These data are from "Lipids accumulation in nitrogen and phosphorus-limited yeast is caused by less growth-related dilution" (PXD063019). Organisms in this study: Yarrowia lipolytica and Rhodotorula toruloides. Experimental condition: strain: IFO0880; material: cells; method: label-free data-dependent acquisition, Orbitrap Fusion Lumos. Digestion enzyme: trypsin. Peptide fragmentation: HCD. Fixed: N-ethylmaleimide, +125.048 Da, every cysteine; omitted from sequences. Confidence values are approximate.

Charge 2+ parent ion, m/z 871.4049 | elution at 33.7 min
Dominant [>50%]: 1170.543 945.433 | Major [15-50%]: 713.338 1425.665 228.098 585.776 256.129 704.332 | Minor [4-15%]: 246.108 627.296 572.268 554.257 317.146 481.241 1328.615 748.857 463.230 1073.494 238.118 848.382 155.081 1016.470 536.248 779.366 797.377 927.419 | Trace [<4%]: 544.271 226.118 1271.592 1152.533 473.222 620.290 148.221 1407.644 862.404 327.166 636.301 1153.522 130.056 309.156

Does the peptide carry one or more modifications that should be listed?
Modifications to report: none.

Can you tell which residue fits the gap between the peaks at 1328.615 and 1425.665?
The gap amounts to 97.050; the matching residue is proline (P) at residue mass 97.053.

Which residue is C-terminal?
K, that is, lysine.

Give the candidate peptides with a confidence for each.
SSAAPGTPGAPPMTNEEK
Reliability: secure, 99%

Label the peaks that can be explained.
155.081 is internal-PG; 226.118 is internal-APG; 228.098 is b3-H2O; 238.118 is internal-PGT-H2O; 246.108 is b3; 256.129 is internal-PGT; 317.146 is b4; 327.166 is internal-SAAP; 481.241 is internal-PGTPGA; 544.271 is a7; 554.257 is b7-H2O; 572.268 is b7; 585.776 is y11++; 620.290 is y5; 627.296 is y12-H2O++; 636.301 is y12++; 704.332 is y14-H2O++; 713.338 is y14++; 748.857 is y15++; 779.366 is b10-H2O; 797.377 is b10; 848.382 is y7; 862.404 is parent-H2O++; 927.419 is y8-H2O; 945.433 is y8; 1016.470 is y9; 1073.494 is y10; 1152.533 is y11-H2O; 1153.522 is y11-NH3; 1170.543 is y11; 1271.592 is y12; 1328.615 is y13; 1425.665 is y14

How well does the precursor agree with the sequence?
The m/z calculates to 871.4067, so the error is -2.1 ppm.

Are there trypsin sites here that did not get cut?
No missed sites.

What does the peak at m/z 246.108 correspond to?
The peak at m/z 246.108 is the ion b3, which here means the first 3 residues (SSA), charge 1+.

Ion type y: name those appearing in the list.
y5, y7, y8, y9, y10, y11, y12, y13, y14 and y15.